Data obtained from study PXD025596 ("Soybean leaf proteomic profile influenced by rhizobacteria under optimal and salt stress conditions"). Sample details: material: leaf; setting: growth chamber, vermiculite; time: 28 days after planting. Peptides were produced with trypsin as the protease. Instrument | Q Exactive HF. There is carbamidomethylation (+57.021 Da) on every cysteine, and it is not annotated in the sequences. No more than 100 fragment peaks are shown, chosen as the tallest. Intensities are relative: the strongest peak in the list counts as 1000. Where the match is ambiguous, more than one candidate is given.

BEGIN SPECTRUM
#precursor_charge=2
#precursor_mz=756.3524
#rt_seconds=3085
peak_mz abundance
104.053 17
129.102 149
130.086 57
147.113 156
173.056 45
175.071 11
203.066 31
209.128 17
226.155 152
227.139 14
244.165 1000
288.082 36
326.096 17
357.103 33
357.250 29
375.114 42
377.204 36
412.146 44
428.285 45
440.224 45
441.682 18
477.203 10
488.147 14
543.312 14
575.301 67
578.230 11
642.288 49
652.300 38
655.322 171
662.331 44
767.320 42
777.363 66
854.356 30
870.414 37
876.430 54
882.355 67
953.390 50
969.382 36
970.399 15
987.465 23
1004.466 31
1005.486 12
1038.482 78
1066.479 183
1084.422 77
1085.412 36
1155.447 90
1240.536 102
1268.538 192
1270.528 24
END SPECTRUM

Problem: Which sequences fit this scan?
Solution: SDPARDPDDDALPK
Chance of being right: 0.99

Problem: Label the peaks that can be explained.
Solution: 147.113 y1, 244.165 y2, 357.250 y3, 428.285 y4, 543.312 y5, 870.414 y8, 655.322 y12²⁺, 203.066 b2, 642.288 b6, 854.356 b8, 969.382 b9, 1084.422 b10, 1155.447 b11, 578.230 b11²⁺, 1268.538 b12, 129.102 y1-H2O, 130.086 y1-NH3, 226.155 y2-H2O, 227.139 y2-NH3, 175.071 a2, 1240.536 a12, 440.224 internal-DPAR, 652.300 internal-PARDPD

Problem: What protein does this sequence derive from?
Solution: Outer envelope membrane protein 7 (LOC100527604, C6T4V0), residues 39 to 52.

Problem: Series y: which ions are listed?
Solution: y1, y2, y3, y4, y5, y8 and y12.